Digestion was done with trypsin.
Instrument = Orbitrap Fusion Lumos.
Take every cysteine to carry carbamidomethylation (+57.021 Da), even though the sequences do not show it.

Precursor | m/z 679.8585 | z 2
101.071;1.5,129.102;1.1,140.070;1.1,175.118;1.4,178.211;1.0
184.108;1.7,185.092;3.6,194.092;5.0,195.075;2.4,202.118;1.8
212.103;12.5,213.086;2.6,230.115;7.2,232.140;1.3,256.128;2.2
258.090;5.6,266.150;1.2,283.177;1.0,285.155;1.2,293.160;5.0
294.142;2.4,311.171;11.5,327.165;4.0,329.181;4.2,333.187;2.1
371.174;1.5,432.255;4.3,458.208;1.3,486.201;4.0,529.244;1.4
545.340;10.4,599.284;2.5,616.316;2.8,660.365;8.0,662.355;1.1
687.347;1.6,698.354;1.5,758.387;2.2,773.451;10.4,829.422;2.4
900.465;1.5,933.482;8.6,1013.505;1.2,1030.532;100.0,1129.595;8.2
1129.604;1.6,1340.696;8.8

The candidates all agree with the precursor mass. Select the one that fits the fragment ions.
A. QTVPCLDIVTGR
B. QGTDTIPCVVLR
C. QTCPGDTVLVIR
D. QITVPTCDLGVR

QTVPCLDIVTGR, candidate A.

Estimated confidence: very high, 99%
Fragment ions: y1 at 175.118, y2 at 232.140, y3 at 333.187, y4 at 432.255, y5 at 545.340, y6 at 660.365, y7 at 773.451, y8 at 933.482, y9 at 1030.532, y10 at 1129.604, b2 at 230.115, b3 at 329.181, y9-NH3 at 1013.505, b2-H2O at 212.103, b2-NH3 at 213.086, b3-H2O at 311.171, a1 at 101.071, a2 at 202.118, internal-PC at 258.090, internal-PCL at 371.174, internal-TVPC at 458.208, internal-PCLD at 486.201, internal-PCLDI at 599.284, internal-PCLDIV at 698.354